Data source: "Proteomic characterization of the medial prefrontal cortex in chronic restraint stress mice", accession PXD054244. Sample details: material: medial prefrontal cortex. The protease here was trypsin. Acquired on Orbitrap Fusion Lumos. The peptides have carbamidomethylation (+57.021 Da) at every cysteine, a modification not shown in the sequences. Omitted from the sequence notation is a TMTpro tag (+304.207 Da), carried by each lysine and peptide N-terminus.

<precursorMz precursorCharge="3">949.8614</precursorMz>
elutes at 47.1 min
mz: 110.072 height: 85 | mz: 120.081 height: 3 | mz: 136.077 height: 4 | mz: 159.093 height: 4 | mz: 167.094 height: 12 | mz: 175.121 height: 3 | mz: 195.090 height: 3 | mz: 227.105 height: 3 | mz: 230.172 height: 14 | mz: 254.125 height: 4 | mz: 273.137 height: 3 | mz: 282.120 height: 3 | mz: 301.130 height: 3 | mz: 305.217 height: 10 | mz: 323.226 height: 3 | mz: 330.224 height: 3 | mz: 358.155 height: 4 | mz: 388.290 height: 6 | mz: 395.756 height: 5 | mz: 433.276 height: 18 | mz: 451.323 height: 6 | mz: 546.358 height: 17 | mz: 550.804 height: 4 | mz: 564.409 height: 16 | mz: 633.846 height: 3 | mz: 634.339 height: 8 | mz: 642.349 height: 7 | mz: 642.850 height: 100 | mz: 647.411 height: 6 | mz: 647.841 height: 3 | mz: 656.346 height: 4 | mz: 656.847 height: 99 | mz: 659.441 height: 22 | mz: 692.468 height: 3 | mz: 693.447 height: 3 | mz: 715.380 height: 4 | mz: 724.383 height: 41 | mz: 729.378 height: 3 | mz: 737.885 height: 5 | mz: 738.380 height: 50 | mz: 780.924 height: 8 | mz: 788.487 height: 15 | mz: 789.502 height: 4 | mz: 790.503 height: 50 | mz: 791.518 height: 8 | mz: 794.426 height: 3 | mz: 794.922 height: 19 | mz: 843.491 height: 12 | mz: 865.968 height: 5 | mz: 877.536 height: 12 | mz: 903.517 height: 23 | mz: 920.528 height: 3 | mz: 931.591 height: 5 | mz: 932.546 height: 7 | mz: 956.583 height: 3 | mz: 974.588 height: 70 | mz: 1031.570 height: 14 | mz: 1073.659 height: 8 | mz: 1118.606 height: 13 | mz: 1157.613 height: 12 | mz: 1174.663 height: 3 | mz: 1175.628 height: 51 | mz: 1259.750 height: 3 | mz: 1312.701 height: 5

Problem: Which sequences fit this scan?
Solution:
* QIIEDQSGHYIWVPSPEKL, 99%

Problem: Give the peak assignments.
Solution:
110.072 → immonium H
136.077 → immonium Y
159.093 → immonium W
167.094 → internal-GH-CO
195.090 → internal-GH
227.105 → internal-PE
273.137 → internal-HY-CO
282.120 → internal-SGH
301.130 → internal-HY
305.217 → cleaved tag
358.155 → internal-GHY
395.756 → y(4)++
433.276 → b(1)+
546.358 → b(2)+
564.409 → y(2)+
647.841 → b(9)-H2O++
656.847 → b(9)++
659.441 → b(3)+
693.447 → y(3)+
729.378 → b(10)-H2O++
738.380 → b(10)++
788.487 → b(4)+
790.503 → y(4)+
794.922 → b(11)++
843.491 → internal-PSPEK
877.536 → y(5)+
903.517 → b(5)+
956.583 → y(6)-H2O+
974.588 → y(6)+
1031.570 → b(6)+
1073.659 → y(7)+
1118.606 → b(7)+
1157.613 → b(8)-H2O+
1175.628 → b(8)+

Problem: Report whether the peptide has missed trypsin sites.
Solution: 1 (after K18).

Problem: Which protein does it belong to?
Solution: Disks large homolog 3 (Dlg3, P70175), residues 831 to 849.

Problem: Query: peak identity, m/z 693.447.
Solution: m/z 693.447: y(3)+, the last 3 residues (EKL), charge 1+.

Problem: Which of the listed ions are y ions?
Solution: y2, y3, y4, y5, y6 and y7.